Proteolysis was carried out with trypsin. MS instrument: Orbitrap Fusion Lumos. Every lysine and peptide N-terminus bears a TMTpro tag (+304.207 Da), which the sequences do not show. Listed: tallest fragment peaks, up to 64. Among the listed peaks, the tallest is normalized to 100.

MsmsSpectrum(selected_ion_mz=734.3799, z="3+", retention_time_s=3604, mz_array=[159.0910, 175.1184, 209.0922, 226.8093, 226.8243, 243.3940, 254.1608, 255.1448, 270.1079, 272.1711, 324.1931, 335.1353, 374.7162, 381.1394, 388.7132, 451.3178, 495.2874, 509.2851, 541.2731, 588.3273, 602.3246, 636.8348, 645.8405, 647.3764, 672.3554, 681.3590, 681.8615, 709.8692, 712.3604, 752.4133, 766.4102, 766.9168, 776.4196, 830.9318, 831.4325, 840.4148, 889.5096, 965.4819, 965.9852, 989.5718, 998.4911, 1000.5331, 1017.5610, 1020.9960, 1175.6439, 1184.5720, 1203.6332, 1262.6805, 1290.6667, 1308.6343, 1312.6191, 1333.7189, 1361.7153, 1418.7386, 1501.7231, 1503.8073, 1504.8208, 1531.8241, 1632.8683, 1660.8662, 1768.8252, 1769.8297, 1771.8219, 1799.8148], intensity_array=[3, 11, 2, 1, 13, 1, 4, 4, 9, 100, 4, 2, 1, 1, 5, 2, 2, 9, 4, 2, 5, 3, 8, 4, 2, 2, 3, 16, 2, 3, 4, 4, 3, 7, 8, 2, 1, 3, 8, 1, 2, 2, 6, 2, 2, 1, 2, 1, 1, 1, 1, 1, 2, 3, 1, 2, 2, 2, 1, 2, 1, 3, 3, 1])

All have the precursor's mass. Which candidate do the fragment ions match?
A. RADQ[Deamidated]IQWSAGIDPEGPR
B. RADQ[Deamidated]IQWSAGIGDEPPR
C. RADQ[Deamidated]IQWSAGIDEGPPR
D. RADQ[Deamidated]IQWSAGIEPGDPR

D fits best.

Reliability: 99%
Fragment annotation:
y1 175.1184
y2 272.1711
y5 541.2731
y8 840.4148
y10 998.4911
y11 1184.5720
y12 1312.6191
b3 647.3764
b3++ 324.1931
b4 776.4196
b4++ 388.7132
b5 889.5096
b6 1017.5610
b6++ 509.2851
b7 1203.6332
b7++ 602.3246
b8 1290.6667
b8++ 645.8405
b9 1361.7153
b9++ 681.3590
b10 1418.7386
b10++ 709.8692
b11 1531.8241
b11++ 766.4102
b12 1660.8662
b12++ 830.9318
b15++ 965.4819
y2-H2O 254.1608
y2-NH3 255.1448
b6-NH3 1000.5331
b8-H2O++ 636.8348
b9-H2O++ 672.3554
a6 989.5718
a7 1175.6439
a8 1262.6805
a9 1333.7189
a12 1632.8683
internal PGD 270.1079
imm. W 159.0910
b9++ isotope 681.8615
b11++ isotope 766.9168
b12++ isotope 831.4325